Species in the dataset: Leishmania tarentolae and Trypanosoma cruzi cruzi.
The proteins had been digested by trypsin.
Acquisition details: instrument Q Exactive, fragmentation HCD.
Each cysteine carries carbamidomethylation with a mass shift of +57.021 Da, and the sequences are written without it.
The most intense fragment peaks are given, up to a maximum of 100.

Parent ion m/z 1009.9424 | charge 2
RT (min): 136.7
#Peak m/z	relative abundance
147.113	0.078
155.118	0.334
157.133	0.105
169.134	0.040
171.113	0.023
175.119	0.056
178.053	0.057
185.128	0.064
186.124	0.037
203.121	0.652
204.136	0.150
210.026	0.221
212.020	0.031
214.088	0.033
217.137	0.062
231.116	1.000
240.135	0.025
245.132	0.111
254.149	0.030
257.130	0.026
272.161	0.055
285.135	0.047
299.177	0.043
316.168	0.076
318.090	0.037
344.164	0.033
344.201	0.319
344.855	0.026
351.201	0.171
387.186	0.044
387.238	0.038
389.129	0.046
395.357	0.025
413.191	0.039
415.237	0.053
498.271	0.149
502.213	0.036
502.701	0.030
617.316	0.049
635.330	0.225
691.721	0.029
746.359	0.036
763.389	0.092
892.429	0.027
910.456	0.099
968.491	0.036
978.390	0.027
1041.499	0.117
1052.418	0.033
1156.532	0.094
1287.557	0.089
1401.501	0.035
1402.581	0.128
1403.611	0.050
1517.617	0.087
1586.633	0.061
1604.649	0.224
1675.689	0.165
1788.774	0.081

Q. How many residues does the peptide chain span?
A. The peptide is 17 residues long.

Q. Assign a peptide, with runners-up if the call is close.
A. VMLASDDMDMFQHFFGK
Confidence: high, 99%

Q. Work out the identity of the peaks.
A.
b2	231.12
a2	203.12
b3	344.20
y5	635.33
y13	1604.65
y3	351.20
y14	1675.69
y2	204.14
y4	498.27
y11	1402.58
y8	1041.50
internal-ML	245.13
internal-LA-CO	157.13
y7	910.46
y9	1156.53
y6	763.39
y10	1287.56
y12	1517.62
y15	1788.77
y1	147.11
internal-MLA	316.17
internal-LA	185.13
internal-ML-CO	217.14
y13-H2O	1586.63
internal-LAS	272.16
b4	415.24
internal-HF	285.14
internal-ASDD	389.13
internal-LASD	387.19
internal-FQH	413.19
y2-H2O	186.12
y6-NH3	746.36
internal-LAS-H2O	254.15
b9	978.39

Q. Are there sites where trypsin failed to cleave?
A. It has none.

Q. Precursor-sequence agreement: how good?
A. The deviation from the calculated m/z of 1009.9441 is -1.7 ppm.

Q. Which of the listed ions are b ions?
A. b2, b3, b4 and b9.

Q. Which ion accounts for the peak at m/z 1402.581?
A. What appears at m/z 1402.581 is y11, namely the last 11 residues (DMDMFQHFFGK), charge 1+.